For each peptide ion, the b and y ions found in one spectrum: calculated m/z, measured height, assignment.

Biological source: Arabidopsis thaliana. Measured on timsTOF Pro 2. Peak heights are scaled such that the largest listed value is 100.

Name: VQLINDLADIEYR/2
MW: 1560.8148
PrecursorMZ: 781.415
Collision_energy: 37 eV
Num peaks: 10
341.218 100 b(3)
695.336 47 y(5)
766.373 88 y(6)
879.457 22 y(7)
982.520 91 b(9)
994.484 47 y(8)
1095.604 40 b(10)
1108.527 50 y(9)
1221.611 91 y(10)
1334.695 46 y(11)

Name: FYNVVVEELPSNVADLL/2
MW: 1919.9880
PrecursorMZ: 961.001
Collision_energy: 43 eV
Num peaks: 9
425.182 73 b(3)
524.250 56 b(4)
623.319 100 b(5)
722.387 54 b(6)
828.446 62 y(8)
851.430 29 b(7)
980.472 26 b(8)
1093.556 57 b(9)
1561.790 33 b(14)

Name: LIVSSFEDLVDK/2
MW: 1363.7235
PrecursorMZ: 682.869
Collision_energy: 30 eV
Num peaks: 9
361.208 55 y(3)
413.276 88 b(4)
647.376 41 b(6)
718.362 81 y(6)
865.430 98 y(7)
891.446 75 b(8)
952.462 46 y(8)
1039.494 100 y(9)
1138.563 83 y(10)

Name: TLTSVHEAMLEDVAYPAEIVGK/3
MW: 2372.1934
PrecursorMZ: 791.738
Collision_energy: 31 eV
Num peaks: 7
639.346 62 b(6)
664.314 79 b(12) 2+
713.419 67 y(7)
749.366 98 b(14) 2+
839.426 54 b(8)
876.483 100 y(8)
947.520 76 y(9)

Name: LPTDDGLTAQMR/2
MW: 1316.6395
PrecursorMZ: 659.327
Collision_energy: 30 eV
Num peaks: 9
427.219 44 b(4)
505.255 81 y(4)
542.246 74 b(5)
599.267 63 b(6)
606.303 64 y(5)
719.387 99 y(6)
776.408 60 y(7)
1006.462 100 y(9)
1107.510 64 y(10)

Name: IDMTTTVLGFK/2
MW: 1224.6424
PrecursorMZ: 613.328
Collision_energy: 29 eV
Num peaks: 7
464.287 60 y(4)
563.355 29 y(5)
664.403 48 y(6)
765.451 100 y(7)
866.498 94 y(8)
997.539 34 y(9)
1112.566 53 y(10)

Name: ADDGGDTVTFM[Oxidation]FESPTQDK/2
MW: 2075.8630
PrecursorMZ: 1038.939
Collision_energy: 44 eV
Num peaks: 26
262.140 32 y(2)
302.098 18 b(3)
359.120 25 b(4)
390.198 6 y(3)
416.141 10 b(5)
491.246 18 y(4)
531.168 34 b(6)
588.299 91 y(5)
632.216 58 b(7)
675.331 100 y(6)
731.284 55 b(8)
804.373 24 y(7)
832.332 36 b(9)
951.442 21 y(8)
979.400 28 b(10)
1098.477 37 y(9)
1126.436 25 b(11)
1245.546 27 y(10)
1273.504 10 b(12)
1346.593 42 y(11)
1402.547 20 b(13)
1445.662 10 y(12)
1489.579 18 b(14)
1546.709 15 y(13)
1661.736 20 y(14)
1687.679 2 b(16)

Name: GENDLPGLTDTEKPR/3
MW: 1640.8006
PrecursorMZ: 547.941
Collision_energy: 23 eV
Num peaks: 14
416.141 50 b(4)
423.719 77 y(7) 2+
508.772 32 y(9) 2+
529.225 43 b(5)
529.309 19 y(4)
557.299 100 y(10) 2+
613.841 56 y(11) 2+
630.357 35 y(5)
728.376 35 y(13) 2+
846.432 31 y(7)
959.516 19 y(8)
1016.537 4 y(9)
1113.590 30 y(10)
1455.744 4 y(13)

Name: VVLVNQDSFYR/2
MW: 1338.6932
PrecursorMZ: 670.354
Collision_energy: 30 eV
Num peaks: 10
312.228 62 b(3)
485.251 52 y(3)
572.283 40 y(4)
687.310 31 y(5)
815.368 100 y(6)
929.411 57 y(7)
1002.525 42 b(9)
1028.480 52 y(8)
1141.564 58 y(9)
1240.632 21 y(10)

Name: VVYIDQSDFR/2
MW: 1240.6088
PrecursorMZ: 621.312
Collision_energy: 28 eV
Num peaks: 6
362.207 73 b(3)
652.305 100 y(5)
767.332 83 y(6)
880.416 88 y(7)
1043.479 90 y(8)
1142.548 64 y(9)

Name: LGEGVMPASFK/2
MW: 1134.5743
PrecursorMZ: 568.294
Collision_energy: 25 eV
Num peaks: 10
357.177 71 b(4)
381.213 70 y(3)
456.245 100 b(5)
549.303 77 y(5)
587.286 87 b(6)
680.344 54 y(6)
779.412 99 y(7)
836.433 67 y(8)
965.476 70 y(9)
1022.498 62 y(10)